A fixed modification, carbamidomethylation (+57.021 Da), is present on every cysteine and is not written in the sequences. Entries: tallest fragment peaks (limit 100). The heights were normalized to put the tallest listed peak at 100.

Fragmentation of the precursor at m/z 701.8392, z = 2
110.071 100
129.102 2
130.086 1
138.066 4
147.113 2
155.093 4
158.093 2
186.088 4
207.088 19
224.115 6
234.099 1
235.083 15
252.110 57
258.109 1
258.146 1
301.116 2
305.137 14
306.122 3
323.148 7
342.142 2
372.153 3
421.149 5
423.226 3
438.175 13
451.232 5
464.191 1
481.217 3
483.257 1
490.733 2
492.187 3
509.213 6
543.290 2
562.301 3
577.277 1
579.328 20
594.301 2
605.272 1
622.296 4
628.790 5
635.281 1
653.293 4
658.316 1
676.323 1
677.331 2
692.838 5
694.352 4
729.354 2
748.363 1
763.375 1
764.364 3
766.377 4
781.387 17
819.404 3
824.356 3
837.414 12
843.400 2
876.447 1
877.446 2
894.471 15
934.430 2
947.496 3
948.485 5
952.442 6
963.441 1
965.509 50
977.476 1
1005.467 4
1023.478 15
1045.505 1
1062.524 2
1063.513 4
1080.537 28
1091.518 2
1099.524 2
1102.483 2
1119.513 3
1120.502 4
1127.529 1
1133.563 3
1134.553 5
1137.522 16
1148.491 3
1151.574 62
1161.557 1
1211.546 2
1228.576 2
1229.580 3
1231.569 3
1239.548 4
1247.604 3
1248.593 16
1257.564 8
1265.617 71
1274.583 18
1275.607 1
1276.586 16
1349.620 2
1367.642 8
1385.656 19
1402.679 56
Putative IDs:
  HNADALSDRFEK: firm
Modifications: none
Precursor error: +0.1 ppm
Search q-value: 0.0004
From protein: AF4/FMR2 family member 4 (AFF4, Q9UHB7)
Taxon: Homo sapiens
Measured neutral mass: 1401.664 Da
Residues whose order the peaks leave open: none
Fragment ions:
110.071  immonium H
129.102  y1-H2O
130.086  y1-NH3
147.113  y1
158.093  internal NA-CO
186.088  internal NA
224.115  a2
234.099  b2-H2O
235.083  b2-NH3
252.110  b2
258.109  internal ADA
258.146  y2-H2O
301.116  internal NAD
305.137  b3-H2O
306.122  b3-NH3
323.148  b3
372.153  internal NADA
421.149  b4-NH3
423.226  y3
438.175  b4
481.217  a5
483.257  y8 2+
490.733  b9 2+
492.187  b5-NH3
509.213  b5
562.301  y4-NH3
579.328  y4
594.301  a6
605.272  b6-NH3
622.296  b6
628.790  b11 2+
677.331  y5-NH3
692.838  p-H2O 2+
694.352  y5
763.375  y6-H2O
764.364  y6-NH3
781.387  y6
824.356  b8
877.446  y7-NH3
894.471  y7
947.496  y8-H2O
948.485  y8-NH3
963.441  b9-NH3
965.509  y8
1062.524  y9-H2O
1063.513  y9-NH3
1080.537  y9
1127.529  b10
1133.563  y10-H2O
1134.553  y10-NH3
1151.574  y10
1239.548  b11-NH3
1247.604  y11-H2O
1248.593  y11-NH3
1265.617  y11
1402.679  p

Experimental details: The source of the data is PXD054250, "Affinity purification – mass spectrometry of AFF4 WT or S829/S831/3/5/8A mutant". Taxonomy: Homo sapiens. Recorded for this sample: strain: HEK293T; material: cells; treatment: insulin; dose: 100 nM; time: 30 min; extract: anti-FLAG immunoprecipitation. Digestion enzyme: trypsin. The mass spectrometer was Orbitrap Fusion Lumos. Processing: isotope clusters collapsed and converted to charge 1; other peaks left as measured.